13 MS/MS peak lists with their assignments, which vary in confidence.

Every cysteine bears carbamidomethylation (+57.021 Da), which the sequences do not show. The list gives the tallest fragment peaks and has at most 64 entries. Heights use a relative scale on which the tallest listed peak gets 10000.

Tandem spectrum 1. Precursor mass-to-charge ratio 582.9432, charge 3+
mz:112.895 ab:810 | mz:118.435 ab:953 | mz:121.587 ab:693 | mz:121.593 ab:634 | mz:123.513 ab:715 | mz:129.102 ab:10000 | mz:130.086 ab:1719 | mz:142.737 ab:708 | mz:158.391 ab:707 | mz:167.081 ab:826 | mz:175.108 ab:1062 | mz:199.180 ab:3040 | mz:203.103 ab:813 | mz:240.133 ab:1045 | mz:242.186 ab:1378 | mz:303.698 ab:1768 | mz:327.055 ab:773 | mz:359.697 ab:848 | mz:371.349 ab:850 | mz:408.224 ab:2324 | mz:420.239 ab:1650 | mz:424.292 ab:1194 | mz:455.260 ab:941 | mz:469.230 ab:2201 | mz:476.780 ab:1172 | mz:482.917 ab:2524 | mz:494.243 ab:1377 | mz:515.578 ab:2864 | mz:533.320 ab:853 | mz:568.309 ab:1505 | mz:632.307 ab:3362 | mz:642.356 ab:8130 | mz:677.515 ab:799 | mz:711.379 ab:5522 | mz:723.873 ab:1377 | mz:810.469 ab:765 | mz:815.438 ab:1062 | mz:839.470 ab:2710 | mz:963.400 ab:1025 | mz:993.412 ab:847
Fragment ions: no assignments
Best candidate: none found

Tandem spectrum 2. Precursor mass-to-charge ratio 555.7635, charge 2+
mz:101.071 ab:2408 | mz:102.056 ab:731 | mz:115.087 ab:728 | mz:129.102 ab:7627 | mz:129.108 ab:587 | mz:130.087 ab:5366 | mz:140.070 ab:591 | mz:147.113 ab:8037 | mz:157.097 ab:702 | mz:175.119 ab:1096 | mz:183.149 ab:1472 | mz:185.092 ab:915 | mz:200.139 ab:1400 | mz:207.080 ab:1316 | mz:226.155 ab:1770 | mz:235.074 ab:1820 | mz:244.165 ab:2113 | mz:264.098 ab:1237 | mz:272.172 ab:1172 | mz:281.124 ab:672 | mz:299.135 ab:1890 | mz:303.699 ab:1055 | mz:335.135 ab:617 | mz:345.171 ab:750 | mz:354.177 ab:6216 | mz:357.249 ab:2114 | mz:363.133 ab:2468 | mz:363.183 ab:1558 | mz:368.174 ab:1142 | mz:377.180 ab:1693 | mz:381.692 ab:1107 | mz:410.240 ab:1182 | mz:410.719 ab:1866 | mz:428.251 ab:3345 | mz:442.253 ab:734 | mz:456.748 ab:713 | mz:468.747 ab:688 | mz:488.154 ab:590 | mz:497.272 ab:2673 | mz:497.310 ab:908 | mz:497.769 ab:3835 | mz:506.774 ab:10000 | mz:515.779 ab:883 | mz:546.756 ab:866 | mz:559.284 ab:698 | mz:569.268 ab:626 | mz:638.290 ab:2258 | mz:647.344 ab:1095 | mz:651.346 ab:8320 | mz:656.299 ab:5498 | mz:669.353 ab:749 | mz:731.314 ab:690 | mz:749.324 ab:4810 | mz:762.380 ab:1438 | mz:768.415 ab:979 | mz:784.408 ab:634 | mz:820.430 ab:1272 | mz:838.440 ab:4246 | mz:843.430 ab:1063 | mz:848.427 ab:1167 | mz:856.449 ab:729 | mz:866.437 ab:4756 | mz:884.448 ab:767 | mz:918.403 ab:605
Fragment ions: no assignments
Best candidate: unassigned

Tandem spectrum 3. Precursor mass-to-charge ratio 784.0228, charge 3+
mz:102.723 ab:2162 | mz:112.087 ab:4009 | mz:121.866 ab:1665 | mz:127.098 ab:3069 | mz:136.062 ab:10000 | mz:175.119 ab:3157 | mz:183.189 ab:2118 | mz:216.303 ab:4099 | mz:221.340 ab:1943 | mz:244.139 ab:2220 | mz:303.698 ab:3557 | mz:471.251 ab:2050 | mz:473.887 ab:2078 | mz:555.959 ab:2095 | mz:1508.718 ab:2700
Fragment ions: no assignments
Best candidate: no peptide assigned

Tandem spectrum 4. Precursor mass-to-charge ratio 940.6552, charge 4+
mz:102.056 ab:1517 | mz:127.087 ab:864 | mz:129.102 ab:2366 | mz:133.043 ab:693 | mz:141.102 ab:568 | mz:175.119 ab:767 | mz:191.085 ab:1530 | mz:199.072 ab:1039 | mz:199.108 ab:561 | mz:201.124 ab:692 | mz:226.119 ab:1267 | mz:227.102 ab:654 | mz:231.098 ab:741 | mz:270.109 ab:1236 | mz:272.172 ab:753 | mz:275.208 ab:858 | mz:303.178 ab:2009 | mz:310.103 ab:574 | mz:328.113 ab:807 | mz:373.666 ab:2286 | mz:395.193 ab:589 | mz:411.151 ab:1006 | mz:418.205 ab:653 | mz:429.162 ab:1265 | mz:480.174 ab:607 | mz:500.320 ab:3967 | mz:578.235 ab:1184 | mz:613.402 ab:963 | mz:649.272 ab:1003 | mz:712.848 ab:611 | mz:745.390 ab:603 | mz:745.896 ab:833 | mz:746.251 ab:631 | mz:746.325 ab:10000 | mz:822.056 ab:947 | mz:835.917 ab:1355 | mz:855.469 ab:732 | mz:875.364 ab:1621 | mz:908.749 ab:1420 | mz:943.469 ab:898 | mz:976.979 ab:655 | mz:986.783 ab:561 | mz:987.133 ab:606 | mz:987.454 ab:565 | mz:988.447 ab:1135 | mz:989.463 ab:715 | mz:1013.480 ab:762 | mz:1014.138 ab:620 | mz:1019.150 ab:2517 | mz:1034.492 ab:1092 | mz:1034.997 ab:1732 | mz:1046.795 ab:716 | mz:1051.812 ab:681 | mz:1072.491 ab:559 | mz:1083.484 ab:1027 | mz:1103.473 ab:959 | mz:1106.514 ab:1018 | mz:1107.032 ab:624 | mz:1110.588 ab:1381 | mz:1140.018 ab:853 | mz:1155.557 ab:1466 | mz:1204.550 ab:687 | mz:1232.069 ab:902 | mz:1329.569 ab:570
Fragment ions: no assignments
Best candidate: none found

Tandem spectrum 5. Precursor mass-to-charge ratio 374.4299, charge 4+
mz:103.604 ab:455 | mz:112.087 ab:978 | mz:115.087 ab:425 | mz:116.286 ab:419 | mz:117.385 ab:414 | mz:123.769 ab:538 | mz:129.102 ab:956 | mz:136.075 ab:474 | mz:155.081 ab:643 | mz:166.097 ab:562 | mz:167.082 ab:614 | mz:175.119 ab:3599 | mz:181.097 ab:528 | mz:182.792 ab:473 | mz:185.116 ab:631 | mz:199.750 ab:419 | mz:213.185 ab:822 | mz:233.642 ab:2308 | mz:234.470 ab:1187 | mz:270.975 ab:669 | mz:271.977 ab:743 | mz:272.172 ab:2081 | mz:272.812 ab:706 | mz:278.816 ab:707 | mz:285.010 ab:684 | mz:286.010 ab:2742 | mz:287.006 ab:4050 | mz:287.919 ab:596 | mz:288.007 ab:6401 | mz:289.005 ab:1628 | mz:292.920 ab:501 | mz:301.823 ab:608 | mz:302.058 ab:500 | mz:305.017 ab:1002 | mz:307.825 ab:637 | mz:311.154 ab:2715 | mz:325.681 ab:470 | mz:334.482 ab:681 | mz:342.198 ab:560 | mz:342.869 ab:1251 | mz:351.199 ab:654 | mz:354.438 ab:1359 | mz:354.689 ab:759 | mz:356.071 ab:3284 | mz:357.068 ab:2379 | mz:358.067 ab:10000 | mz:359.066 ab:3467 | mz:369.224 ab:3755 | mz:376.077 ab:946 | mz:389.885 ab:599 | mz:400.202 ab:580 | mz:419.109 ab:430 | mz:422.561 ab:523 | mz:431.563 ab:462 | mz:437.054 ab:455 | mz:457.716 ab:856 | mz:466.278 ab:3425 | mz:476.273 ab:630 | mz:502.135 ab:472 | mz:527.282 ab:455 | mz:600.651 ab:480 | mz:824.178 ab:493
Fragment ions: no assignments
Best candidate: none found

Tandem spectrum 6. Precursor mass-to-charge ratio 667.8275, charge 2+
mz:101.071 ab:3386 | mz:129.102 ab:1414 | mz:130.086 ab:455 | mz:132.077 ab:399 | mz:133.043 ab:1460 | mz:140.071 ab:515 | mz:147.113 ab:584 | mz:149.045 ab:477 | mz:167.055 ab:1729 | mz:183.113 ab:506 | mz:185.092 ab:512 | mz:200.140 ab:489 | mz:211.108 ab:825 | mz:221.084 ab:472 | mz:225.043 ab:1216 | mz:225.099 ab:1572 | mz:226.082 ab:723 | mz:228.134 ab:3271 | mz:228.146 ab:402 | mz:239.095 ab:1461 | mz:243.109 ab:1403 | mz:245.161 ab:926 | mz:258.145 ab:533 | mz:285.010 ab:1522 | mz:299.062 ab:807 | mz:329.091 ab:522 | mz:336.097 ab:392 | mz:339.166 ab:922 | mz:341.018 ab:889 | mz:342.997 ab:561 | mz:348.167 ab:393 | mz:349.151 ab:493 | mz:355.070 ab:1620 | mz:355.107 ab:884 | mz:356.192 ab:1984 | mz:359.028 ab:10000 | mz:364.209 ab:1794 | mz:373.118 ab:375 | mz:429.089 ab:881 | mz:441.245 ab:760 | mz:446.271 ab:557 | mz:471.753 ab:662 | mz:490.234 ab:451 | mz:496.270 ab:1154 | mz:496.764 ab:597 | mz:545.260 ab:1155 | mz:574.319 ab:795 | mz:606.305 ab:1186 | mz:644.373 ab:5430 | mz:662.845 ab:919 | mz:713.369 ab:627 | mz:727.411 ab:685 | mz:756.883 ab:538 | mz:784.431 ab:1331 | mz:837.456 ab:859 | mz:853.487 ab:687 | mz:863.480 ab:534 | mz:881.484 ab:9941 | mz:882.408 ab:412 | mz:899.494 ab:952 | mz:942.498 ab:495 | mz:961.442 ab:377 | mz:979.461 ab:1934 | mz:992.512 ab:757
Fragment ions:
101.071 imm(Q)
200.140 a2
211.108 b2-NH3
228.134 b2
336.097 int. PGT(+79.97)
339.166 b3-NH3
356.192 b3
364.209 y7-H3PO4^2+
441.245 y9-H3PO4^2+
446.271 y4
490.234 y9^2+
545.260 y10-H2O^2+
644.373 y6
727.411 y7-H3PO4
784.431 y8-H3PO4
881.484 y9-H3PO4
882.408 y8
961.442 y9-H2O
979.461 y9
Best candidate: LNQPGT(+79.97)PTRTAV
Match probability: 99%
Modified residues: phosphorylation on T6 | Molecular formula: C53H92N17O21P | Precursor mass error: +1.0 ppm

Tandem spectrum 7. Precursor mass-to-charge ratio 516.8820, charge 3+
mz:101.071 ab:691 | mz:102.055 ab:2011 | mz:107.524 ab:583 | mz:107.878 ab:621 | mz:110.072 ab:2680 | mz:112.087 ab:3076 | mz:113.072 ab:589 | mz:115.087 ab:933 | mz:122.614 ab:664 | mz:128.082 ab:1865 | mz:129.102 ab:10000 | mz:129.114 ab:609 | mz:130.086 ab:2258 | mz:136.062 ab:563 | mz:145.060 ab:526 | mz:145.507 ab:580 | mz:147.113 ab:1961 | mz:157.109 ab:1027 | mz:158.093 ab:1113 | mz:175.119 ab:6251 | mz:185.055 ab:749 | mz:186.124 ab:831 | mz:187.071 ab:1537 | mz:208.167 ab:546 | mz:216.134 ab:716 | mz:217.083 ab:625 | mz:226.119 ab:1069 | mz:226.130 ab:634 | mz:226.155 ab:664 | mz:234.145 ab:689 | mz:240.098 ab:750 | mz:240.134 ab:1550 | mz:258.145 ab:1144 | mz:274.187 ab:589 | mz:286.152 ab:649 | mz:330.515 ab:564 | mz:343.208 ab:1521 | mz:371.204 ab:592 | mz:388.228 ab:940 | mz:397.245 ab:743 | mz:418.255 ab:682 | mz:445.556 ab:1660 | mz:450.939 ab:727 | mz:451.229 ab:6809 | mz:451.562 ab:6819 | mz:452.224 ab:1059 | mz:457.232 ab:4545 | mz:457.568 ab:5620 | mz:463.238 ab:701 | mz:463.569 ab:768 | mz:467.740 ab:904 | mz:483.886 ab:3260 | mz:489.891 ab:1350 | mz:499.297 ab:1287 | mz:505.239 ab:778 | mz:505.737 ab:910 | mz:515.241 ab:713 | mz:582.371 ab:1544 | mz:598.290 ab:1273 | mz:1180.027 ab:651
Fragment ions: no assignments
Best candidate: no peptide assigned

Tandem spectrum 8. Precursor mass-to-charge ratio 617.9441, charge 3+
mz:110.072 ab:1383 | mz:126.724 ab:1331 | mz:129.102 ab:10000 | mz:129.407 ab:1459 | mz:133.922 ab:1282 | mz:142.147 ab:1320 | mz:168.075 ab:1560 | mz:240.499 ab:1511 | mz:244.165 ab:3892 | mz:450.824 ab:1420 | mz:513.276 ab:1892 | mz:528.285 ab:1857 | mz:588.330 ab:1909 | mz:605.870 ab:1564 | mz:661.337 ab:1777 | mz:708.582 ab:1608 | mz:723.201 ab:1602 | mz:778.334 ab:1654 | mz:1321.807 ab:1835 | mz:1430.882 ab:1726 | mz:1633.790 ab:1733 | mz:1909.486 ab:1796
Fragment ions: no assignments
Best candidate: no peptide assigned

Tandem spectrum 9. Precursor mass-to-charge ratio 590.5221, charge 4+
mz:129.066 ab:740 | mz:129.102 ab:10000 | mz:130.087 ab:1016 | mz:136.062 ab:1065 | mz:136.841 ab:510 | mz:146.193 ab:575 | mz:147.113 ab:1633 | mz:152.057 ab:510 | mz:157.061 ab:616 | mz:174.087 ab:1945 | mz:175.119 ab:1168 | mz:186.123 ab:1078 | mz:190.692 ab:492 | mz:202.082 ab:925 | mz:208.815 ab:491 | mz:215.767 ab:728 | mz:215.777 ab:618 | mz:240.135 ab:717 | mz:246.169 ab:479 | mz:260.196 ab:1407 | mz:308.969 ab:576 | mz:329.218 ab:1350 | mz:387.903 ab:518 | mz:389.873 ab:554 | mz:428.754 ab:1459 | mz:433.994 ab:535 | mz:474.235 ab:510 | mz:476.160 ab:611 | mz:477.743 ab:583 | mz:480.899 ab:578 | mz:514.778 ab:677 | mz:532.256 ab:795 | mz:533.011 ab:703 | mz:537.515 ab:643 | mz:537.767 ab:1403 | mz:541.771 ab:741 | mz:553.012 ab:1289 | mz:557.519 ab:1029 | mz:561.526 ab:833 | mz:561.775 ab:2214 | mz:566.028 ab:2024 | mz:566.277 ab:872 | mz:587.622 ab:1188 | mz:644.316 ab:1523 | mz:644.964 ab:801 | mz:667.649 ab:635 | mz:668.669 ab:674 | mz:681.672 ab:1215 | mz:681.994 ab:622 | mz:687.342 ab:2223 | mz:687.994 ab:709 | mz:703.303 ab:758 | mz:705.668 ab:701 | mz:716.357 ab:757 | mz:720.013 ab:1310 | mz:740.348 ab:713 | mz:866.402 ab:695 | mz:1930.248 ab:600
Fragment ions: no assignments
Best candidate: unidentified

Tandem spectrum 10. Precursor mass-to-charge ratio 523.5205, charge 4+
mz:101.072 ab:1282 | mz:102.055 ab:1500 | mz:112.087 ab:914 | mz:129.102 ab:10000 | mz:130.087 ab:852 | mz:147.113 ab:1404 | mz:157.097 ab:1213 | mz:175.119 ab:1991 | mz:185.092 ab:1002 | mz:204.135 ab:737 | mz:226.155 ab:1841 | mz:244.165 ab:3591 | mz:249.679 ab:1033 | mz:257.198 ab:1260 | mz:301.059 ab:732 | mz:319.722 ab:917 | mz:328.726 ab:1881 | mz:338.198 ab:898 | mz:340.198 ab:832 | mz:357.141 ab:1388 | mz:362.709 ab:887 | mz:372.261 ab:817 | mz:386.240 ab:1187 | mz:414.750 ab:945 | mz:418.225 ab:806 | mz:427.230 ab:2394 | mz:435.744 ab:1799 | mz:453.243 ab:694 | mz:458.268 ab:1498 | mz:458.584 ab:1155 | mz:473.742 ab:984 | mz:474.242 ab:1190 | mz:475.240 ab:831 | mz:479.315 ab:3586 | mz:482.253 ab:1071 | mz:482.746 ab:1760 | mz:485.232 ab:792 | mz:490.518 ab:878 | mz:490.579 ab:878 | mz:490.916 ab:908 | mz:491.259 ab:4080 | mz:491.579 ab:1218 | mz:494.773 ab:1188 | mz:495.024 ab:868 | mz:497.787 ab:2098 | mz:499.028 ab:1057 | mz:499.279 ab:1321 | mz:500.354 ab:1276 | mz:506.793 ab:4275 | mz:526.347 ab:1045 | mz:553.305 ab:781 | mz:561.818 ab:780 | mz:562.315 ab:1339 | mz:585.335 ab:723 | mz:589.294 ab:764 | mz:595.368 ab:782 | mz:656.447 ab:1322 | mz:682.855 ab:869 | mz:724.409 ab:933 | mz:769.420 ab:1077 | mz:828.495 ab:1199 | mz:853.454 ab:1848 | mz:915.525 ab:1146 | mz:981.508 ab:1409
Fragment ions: no assignments
Best candidate: unidentified

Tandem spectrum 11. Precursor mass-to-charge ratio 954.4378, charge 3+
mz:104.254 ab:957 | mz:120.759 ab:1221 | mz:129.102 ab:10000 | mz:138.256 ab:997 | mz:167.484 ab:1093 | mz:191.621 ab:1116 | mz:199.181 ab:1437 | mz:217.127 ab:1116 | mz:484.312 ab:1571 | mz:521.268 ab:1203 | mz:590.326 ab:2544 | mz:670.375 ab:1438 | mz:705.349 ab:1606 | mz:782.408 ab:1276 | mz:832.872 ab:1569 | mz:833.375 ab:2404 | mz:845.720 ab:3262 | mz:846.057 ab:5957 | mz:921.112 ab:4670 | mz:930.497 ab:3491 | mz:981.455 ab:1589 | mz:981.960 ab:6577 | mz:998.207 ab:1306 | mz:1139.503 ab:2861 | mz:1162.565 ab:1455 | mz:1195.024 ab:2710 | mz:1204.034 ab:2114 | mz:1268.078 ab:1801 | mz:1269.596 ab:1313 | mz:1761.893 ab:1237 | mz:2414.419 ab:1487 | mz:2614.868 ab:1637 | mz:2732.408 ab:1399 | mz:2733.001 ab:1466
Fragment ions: no assignments
Best candidate: unassigned

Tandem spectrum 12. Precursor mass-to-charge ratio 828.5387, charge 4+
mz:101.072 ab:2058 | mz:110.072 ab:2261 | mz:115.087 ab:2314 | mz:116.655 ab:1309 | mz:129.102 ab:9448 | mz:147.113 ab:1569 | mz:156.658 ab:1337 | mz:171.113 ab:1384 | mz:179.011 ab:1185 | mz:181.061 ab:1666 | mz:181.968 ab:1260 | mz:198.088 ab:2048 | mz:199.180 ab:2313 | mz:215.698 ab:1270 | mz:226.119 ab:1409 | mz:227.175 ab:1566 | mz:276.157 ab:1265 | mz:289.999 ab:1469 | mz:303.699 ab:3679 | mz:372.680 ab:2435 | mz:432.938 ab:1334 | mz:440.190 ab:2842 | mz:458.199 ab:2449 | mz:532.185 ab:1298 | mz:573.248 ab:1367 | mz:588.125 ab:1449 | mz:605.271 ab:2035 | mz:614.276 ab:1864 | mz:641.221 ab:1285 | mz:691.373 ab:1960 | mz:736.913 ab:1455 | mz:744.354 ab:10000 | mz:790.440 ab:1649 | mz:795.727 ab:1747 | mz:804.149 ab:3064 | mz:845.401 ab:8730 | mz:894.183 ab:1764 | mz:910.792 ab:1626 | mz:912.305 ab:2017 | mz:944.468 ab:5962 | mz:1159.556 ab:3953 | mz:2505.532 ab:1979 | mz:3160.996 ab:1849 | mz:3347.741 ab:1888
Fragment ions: no assignments
Best candidate: no reliable match

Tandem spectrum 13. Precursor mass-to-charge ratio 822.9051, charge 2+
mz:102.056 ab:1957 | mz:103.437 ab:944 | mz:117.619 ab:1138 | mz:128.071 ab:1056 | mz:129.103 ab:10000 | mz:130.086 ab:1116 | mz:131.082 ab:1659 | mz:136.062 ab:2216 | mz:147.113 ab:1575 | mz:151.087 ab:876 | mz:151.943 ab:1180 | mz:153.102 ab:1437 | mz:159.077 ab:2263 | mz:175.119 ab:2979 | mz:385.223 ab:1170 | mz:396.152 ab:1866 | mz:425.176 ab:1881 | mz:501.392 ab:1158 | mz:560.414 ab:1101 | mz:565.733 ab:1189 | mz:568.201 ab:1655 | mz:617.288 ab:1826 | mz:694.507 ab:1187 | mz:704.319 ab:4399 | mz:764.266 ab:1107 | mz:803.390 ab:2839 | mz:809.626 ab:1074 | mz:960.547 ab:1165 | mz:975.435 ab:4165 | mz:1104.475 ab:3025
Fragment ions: no assignments
Best candidate: unidentified

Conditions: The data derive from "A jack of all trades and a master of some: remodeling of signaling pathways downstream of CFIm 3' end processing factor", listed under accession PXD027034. Sample: Homo sapiens. Instrument = Q Exactive HF.